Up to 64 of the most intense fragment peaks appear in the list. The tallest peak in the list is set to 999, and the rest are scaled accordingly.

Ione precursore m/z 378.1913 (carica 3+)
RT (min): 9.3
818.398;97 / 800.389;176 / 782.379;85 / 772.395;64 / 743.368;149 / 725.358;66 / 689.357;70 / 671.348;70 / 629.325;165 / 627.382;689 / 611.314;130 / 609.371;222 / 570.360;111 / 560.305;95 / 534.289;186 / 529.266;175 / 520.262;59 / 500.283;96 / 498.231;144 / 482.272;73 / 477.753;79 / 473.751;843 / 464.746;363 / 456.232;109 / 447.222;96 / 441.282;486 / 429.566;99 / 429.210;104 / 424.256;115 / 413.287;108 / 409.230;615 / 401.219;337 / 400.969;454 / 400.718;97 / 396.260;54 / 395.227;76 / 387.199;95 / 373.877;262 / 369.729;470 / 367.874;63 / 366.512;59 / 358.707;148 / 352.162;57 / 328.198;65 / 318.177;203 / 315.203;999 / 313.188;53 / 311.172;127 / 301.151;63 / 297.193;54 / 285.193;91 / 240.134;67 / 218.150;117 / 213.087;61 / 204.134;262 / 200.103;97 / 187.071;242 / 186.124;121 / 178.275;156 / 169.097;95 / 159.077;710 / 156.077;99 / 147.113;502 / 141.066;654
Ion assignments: y1 +K at 147.11, y2 +G at 204.13, y3 +N at 318.18, y4 +E at 447.22, y5 +I at 560.31, y6 2+ +R at 358.71, y7 2+ +T at 409.23, y8 2+ +E at 473.75, b2 +GE at 187.07, y3-NH3 at 301.15, y4-H2O at 429.21, y7-NH3 2+ at 400.72, y8-H2O 2+ at 464.75, y9-H2O 2+ at 529.27, a2 at 159.08, internal-ETR at 387.20, internal-ETRI at 500.28
Possible peptides:
#1 GEETRIENGK - 99%
Modifications: none | Formula: C45H77N15O19 | Mass error: +0.0 ppm | Explained intensity: 36% | Bond coverage: 8 of 9 | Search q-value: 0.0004 | From protein: Zinc finger and SCAN domain-containing protein 26 (ZSCAN26, Q16670) | Species: Homo sapiens | Measured neutral mass: 1131.552 Da
Likely co-fragmented peptide: KGAAIPAK [z=2] - b2 at 186.12, y2 at 218.15, y3 at 315.20, b4 at 328.20, b5 at 441.28, y6 at 570.36, b7 at 609.37, y7 at 627.38

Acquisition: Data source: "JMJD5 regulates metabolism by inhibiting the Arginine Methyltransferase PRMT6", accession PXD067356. The study covers Homo sapiens and Mus musculus. Proteolysis: trypsin. Fragment spectra were generated by HCD and measured on Orbitrap Fusion Lumos.